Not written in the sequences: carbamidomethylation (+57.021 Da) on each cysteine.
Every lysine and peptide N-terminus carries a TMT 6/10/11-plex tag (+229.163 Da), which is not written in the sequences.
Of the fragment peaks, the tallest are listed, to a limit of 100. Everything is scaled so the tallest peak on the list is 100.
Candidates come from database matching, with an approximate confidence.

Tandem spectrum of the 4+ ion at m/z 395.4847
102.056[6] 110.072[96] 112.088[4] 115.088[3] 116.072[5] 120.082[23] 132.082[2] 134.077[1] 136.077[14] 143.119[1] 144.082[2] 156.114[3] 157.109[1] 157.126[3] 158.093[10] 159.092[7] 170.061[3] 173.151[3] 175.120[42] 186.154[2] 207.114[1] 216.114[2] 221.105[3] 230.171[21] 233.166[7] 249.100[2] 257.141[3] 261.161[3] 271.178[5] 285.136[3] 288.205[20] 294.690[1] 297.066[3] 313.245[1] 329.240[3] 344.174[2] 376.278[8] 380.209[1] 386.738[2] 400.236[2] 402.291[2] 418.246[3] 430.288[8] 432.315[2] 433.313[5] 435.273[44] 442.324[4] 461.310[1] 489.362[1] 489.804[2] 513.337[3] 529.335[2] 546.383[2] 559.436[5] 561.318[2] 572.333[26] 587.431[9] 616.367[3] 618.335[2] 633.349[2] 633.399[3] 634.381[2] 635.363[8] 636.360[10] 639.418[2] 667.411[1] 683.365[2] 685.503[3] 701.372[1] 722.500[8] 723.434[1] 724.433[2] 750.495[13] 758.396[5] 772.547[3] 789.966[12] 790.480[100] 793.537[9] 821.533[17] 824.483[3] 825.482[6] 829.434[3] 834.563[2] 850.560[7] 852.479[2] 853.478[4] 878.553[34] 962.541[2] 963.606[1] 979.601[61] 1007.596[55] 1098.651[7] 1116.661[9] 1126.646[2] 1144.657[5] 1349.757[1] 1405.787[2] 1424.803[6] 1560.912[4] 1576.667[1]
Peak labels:
- y1, 175.120
- y2, 288.205
- y3, 435.273
- y4, 572.333
- y5, 701.372
- y6, 758.396
- y7, 829.434
- b1, 587.431
- b2, 750.495
- b3, 821.533
- b4, 878.553
- b5, 1007.596
- b6, 1144.657
- y1-H2O, 157.109
- y1-NH3, 158.093
- y2-NH3, 271.178
- y3-NH3, 418.246
- y5-H2O, 683.365
- b6-H2O, 1126.646
- a1, 559.436
- a2, 722.500
- a3, 793.537
- a4, 850.560
- a5, 979.601
- a6, 1116.661
- prec 2+, 789.966
- int FL-CO, 233.166
- int HF-CO, 257.141
- int FL, 261.161
- int HF, 285.136
- immonium E, 102.056
- immonium H, 110.072
- immonium R-NH3, 112.088
- immonium F, 120.082
- immonium Y, 136.077
- whole tag, 230.171
Call: KYAGEHFLR
Confidence in the match: 99%
Next best: none found
PTMs: only the fixed ones
Error: +0.8 ppm
Bonds covered: 8 of 8
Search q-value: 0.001
From protein: Fructose-1,6-bisphosphate aldolase (fba, Q0KE54)
Location: 55-63
Neutral mass: 1577.910 Da
Order taken from the database: none

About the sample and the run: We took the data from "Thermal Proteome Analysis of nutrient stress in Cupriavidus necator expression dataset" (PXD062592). This sample is of Cupriavidus necator H16 origin. Protease: trypsin. The mass spectrometer was Q Exactive. Fragment m/z values are singly charged equivalents where a charge could be assigned, and as recorded otherwise.